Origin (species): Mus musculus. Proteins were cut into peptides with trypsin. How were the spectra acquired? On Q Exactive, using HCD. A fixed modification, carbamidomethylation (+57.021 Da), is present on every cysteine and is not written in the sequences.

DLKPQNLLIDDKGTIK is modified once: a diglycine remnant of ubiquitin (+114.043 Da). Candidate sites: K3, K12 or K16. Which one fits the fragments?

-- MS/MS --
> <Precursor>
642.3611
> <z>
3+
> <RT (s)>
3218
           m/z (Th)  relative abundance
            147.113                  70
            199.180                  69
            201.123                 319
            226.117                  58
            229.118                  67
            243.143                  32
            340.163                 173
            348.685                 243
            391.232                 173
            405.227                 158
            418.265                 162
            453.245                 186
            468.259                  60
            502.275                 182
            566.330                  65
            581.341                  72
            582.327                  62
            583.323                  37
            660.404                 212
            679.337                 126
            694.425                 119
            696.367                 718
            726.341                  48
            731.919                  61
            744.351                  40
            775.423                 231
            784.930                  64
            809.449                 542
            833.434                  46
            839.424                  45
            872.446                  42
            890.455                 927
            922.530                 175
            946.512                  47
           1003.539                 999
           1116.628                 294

It sits on K12: DLKPQNLLIDDK[GG]GTIK. On the basis of y1 at 147.113, y4 at 418.265 and b14^2+ at 833.434, the site that fits is K12, not K16. Ion(s) b7 at 809.449, y7 at 890.455 and y8 at 1003.539: match for K12, no match for K3.

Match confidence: 0.99
Ion assignments: 147.113 [y1], 201.123 [a2], 226.117 [int PQ], 229.118 [b2], 340.163 [int PQN], 348.685 [b6^2+], 405.227 [b7^2+], 418.265 [y4], 453.245 [int PQNL], 502.275 [y8^2+], 566.330 [int PQNLL], 582.327 [b5], 660.404 [y5], 679.337 [b6-17], 696.367 [b6], 775.423 [y6], 784.930 [y13^2+], 809.449 [b7], 833.434 [b14^2+], 872.446 [y7-18], 890.455 [y7], 922.530 [b8], 1003.539 [y8], 1116.628 [y9]